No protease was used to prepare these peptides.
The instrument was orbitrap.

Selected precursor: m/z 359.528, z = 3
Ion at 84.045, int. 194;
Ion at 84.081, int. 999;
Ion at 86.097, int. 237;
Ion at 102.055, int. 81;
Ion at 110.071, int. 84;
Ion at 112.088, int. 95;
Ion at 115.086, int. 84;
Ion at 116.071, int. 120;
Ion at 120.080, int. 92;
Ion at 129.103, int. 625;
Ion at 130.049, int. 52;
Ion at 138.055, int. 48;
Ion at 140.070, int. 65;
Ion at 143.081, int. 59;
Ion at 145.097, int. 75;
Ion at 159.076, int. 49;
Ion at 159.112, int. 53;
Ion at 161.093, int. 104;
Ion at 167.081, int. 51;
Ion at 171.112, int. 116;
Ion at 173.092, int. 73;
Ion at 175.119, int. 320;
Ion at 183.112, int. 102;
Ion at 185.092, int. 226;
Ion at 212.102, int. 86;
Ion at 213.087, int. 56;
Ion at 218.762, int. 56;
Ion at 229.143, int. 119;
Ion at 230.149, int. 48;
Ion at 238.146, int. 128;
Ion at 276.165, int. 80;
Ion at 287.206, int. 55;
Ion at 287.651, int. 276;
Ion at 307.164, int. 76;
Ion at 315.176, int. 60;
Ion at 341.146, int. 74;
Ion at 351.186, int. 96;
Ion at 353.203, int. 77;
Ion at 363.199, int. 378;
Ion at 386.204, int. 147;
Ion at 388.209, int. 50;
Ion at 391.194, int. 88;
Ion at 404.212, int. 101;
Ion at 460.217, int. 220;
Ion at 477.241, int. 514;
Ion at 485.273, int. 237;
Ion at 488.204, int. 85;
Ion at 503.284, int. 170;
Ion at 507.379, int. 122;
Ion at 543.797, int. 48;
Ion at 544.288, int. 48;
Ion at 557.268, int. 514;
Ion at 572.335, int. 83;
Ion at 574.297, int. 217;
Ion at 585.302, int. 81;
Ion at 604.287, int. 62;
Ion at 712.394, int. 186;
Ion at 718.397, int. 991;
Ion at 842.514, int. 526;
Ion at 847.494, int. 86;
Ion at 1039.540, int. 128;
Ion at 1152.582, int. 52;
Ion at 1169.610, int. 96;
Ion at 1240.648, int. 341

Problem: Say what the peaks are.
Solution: 84.081 (imm(K-NH3)), 112.088 (imm(R-NH3)), 161.093 (a2), 175.119 (y1), 276.165 (y2), 287.651 (y5++), 363.199 (y3), 386.204 (b4-H2O), 404.212 (b4), 460.217 (y4-NH3), 477.241 (y4), 485.273 (b5-H2O), 503.284 (b5), 557.268 (y5-NH3), 574.297 (y5)

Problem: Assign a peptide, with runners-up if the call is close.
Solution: STKSVPNSTR - 99%

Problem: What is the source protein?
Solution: Centromere protein C (CENPC, Q03188), residues 55 to 64.

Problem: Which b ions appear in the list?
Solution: b4 and b5.